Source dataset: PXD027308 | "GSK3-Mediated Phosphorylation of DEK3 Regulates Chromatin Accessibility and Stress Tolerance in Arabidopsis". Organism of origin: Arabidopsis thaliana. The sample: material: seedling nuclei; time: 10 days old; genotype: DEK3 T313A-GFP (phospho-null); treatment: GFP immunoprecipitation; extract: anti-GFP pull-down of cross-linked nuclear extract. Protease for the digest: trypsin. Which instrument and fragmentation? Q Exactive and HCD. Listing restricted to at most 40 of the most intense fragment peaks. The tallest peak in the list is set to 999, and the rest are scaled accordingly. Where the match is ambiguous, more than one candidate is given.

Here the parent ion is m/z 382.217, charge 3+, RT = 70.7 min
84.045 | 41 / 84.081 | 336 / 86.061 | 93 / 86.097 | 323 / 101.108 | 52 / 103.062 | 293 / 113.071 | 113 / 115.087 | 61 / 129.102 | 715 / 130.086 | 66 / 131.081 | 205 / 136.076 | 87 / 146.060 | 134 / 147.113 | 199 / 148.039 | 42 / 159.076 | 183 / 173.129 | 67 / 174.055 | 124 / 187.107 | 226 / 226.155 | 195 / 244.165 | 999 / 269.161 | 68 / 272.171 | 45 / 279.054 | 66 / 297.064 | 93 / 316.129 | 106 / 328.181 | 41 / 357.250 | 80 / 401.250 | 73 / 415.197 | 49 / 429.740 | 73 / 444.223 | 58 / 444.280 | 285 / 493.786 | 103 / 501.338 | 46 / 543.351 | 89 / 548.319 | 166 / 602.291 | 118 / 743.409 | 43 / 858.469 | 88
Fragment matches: 147.113 (y1), 244.165 (y2), 357.250 (y3), 444.280 (y4), 543.351 (y5), 858.469 (y7), 429.740 (y7²⁺), 493.786 (y8²⁺), 159.076 (b2), 602.291 (b5), 129.102 (y1-H2O), 130.086 (y1-NH3), 226.155 (y2-H2O), 743.409 (y6-H2O), 269.161 (b3-H2O), 131.081 (a2), 187.107 (int. VS), 316.129 (int. PW(+31.99)), 415.197 (int. PW(+31.99)V), 444.223 (int. KPW(+31.99)), 84.081 (imm(K-NH3)), 86.097 (imm(L/I)), 101.108 (imm(K))
Possible peptides:
* GTKPW(+31.99)VSLPK: 0.90
Modified residues: dioxidation on W5; Elemental formula: C53H85N13O15; Theoretical neutral mass: 1143.6288 Da; Neutral mass: 1143.629 Da; Order not fixed by the main ion series: G1-T2, P4-W5